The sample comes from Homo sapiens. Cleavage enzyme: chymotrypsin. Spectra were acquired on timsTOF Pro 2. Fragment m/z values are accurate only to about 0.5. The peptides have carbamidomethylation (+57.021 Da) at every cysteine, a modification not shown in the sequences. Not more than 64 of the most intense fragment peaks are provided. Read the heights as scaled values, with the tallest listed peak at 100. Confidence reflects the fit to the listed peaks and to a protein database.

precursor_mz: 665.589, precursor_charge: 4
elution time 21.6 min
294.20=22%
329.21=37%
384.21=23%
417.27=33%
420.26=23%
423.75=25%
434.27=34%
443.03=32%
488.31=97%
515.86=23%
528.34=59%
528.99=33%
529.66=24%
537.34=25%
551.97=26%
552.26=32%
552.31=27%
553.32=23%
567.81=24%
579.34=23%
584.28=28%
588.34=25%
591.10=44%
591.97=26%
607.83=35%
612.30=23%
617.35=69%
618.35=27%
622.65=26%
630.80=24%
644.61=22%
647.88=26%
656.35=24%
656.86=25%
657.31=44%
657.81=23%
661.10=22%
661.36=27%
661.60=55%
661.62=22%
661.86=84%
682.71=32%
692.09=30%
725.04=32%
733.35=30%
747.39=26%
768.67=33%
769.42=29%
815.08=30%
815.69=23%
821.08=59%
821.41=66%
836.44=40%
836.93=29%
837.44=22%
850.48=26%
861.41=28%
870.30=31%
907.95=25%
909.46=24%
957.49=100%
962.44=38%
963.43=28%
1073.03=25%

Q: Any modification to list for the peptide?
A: No, nothing to report.

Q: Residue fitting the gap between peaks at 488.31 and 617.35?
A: The spacing comes out at 129.04. That corresponds to glutamate (E), residue mass 129.04.

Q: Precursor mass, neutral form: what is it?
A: 2658.327 Da, found by subtracting 1.00728 from the m/z and multiplying the difference by 4.

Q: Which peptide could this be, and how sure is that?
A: AKEAKSETSGPQIKELTDEEAERL
Estimated confidence: firm

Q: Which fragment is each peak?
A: b3 329.21, y3 417.27, y4 488.31, b5 528.34, b15^3+ 528.99, b12^2+ 607.83, y5 617.35, y5 isotope 618.35, precursor-18^4+ 661.36, y18^3+ 682.71, b20^3+ 725.04, y22^3+ 821.08, y7 861.41, y16^2+ 907.95, b18^2+ 957.49, y8 962.44, y8 isotope 963.43

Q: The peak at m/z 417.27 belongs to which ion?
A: At m/z 417.27: y3, corresponding to the last 3 residues (ERL), charge 1+.

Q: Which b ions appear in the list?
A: b3, b5, b12, b15, b18 and b20.